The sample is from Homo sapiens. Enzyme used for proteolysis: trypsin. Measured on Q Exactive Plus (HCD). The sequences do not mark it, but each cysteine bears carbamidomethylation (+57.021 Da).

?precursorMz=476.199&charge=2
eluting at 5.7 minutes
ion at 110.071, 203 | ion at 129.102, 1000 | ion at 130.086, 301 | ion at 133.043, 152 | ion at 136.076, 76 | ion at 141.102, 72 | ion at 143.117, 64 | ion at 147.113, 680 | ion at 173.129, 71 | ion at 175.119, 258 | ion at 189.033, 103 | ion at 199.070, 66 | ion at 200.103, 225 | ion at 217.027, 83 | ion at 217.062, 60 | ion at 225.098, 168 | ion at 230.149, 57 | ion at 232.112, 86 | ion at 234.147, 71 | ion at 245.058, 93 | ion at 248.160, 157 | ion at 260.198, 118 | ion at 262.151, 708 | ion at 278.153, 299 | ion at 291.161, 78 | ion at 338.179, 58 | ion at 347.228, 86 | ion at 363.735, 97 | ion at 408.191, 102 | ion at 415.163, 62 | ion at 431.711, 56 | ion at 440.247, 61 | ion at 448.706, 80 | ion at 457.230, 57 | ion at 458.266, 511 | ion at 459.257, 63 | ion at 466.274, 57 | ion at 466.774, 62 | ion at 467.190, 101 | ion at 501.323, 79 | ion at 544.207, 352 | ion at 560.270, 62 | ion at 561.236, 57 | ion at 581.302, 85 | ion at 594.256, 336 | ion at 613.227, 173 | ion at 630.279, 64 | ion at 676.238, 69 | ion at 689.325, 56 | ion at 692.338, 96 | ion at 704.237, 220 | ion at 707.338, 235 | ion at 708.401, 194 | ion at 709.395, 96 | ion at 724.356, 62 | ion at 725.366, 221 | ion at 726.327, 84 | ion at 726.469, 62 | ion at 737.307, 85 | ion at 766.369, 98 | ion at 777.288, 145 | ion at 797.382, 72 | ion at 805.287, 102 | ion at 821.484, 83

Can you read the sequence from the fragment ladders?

Since the precursor at m/z 476.199 has charge 2+, its neutral mass is 950.383 Da.

Starting from water plus a proton (19.018), the y series reads from the C-terminus:
y1 147.113: +128.095 = K
y2 248.160: +101.047 = T
y3 408.191: +160.031 = C(+57.02)
y ion 594.256: +186.065 = a gap that could be W, or A + D, or E + G
y ion 707.338: +113.082 = L/I
Intact peptide (MH+) less the final y ion: 244.05 = a gap that could be D + E

We read the b series from the N-terminus, starting from a proton (1.007):
b2 245.058: +244.051 = a gap that could be D + E
b4 415.163: +170.105 = a gap that could be A + V, or G + L/I
b5 544.207: +129.044 = E
b6 704.237: +160.030 = C(+57.02)
b7 805.287: +101.050 = T
The gap from the last b ion to the whole peptide (MH+, less water) is 128.09, which corresponds to K

From b 415.163, y 594.256 and the neutral mass: 57.02 = G

So far the sequence reads <244.051>LGECTK, with masses in place of the unread parts. I and L are not distinguished.

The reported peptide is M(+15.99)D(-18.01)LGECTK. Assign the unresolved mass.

M(+15.99)D(-18.01) weighs 244.052, for the gap of 244.051.
Calculated mass 950.384 Da; observed 950.383 Da.

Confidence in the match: 0.90
Fragment assignments:
mz,ion
129.102,y1-18
147.113,y1
544.207,b5
594.256,y5
130.086,y1-17
707.338,y6
704.237,b6
248.160,y2
133.043,imm C(cam)
777.288,a7
408.191,y3
805.287,b7
467.190,p-18^2
245.058,b2
676.238,a6
415.163,b4
217.062,a2
230.149,y2-18
689.325,y6-18